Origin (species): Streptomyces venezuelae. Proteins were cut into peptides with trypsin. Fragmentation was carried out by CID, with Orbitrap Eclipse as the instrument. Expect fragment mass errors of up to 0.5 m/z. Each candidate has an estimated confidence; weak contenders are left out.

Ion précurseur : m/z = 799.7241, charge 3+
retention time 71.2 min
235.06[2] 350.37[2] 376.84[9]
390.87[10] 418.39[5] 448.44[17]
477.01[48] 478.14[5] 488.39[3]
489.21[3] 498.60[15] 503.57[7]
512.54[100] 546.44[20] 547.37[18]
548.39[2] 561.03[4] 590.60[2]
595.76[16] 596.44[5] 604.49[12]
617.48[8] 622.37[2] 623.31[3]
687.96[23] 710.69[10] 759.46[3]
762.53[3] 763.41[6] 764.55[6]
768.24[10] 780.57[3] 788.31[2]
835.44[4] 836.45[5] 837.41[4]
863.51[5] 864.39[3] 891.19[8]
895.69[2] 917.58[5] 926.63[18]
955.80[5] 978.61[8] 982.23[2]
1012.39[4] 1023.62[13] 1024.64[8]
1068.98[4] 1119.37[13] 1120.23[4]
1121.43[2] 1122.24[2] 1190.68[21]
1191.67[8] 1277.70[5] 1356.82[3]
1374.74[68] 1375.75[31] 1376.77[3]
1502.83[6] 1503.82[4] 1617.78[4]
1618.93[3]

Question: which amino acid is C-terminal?
Residue: arginine (R).

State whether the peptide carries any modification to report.
Yes: a TMTpro tag on the N-terminus.

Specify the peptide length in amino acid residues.
It has 19 residues.

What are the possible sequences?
{"(tmtpro)-LQPHDGAPSPDDMDELLSR": "99%"}

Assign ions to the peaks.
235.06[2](unassigned) 350.37[2](unassigned) 376.84[9](unassigned)
390.87[10](b_4^2+) 418.39[5](b_1) 448.44[17](b_5^2+)
477.01[48](b_6^2+) 478.14[5](unassigned) 488.39[3](y_4)
489.21[3](unassigned) 498.60[15](unassigned) 503.57[7](unassigned)
512.54[100](b_7^2+) 546.44[20](b_2) 547.37[18](unassigned)
548.39[2](unassigned) 561.03[4](b_8^2+) 590.60[2](unassigned)
595.76[16](y_10^2+ or b_9-H2O^2+) 596.44[5](unassigned) 604.49[12](b_9^2+)
617.48[8](y_5) 622.37[2](unassigned) 623.31[3](unassigned)
687.96[23](y_12^2+) 710.69[10](b_11^2+) 759.46[3](unassigned)
762.53[3](b_4-H2O) 763.41[6](unassigned) 764.55[6](unassigned)
768.24[10](b_12^2+) 780.57[3](b_4) 788.31[2](unassigned)
835.44[4](unassigned) 836.45[5](unassigned) 837.41[4](unassigned)
863.51[5](y_7) 864.39[3](y_7 isotope) 891.19[8](b_14^2+)
895.69[2](b_5) 917.58[5](y_17-H2O^2+) 926.63[18](y_17^2+)
955.80[5](b_15^2+) 978.61[8](y_8) 982.23[2](unassigned)
1012.39[4](unassigned) 1023.62[13](b_7) 1024.64[8](b_7 isotope)
1068.98[4](unassigned) 1119.37[13](unassigned) 1120.23[4](unassigned)
1121.43[2](unassigned) 1122.24[2](unassigned) 1190.68[21](y_10)
1191.67[8](y_10 isotope) 1277.70[5](y_11) 1356.82[3](unassigned)
1374.74[68](y_12) 1375.75[31](y_12 isotope) 1376.77[3](unassigned)
1502.83[6](y_14) 1503.82[4](y_14 isotope) 1617.78[4](y_15)
1618.93[3](y_15 isotope)

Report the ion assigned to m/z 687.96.
The annotation at m/z 687.96 is y_12^2+, which stands for the last 12 residues (PSPDDMDELLSR), charge 2+.

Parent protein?
Crp/Fnr family transcriptional regulator (DEJ46_12835, A0A5P2ASQ0), residues 319 to 337.

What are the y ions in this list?
y4, y5, y7, y8, y10, y11, y12, y14, y15 and y17.